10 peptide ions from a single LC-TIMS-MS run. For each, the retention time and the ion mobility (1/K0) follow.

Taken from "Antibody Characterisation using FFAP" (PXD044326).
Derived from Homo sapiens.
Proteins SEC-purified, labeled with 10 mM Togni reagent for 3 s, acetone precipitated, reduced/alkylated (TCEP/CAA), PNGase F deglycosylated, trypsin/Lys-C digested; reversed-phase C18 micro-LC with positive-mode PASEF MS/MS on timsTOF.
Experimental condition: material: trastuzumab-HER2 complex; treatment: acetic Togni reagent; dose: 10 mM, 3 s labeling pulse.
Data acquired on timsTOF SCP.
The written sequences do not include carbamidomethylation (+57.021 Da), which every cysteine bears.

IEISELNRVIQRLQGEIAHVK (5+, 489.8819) RT 34.2 min; 1/K0 = 0.793
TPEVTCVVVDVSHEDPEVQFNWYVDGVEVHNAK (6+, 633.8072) RT 30.1 min; 1/K0 = 0.923
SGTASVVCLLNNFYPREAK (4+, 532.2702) RT 31.2 min; 1/K0 = 0.743
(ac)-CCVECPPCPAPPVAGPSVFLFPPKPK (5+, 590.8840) RT 33.7 min; 1/K0 = 0.859
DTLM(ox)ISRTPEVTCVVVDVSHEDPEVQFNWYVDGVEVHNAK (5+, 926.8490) RT 30.9 min; 1/K0 = 1.078
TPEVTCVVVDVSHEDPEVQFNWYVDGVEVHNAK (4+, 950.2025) RT 29.8 min; 1/K0 = 1.101
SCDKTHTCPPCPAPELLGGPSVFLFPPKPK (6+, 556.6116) RT 30.7 min; 1/K0 = 0.884
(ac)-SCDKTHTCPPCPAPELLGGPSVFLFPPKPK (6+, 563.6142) RT 30.4 min; 1/K0 = 0.863
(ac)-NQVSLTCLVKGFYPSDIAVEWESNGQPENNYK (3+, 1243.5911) RT 33.9 min; 1/K0 = 1.120
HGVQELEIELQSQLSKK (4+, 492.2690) RT 26.4 min; 1/K0 = 0.774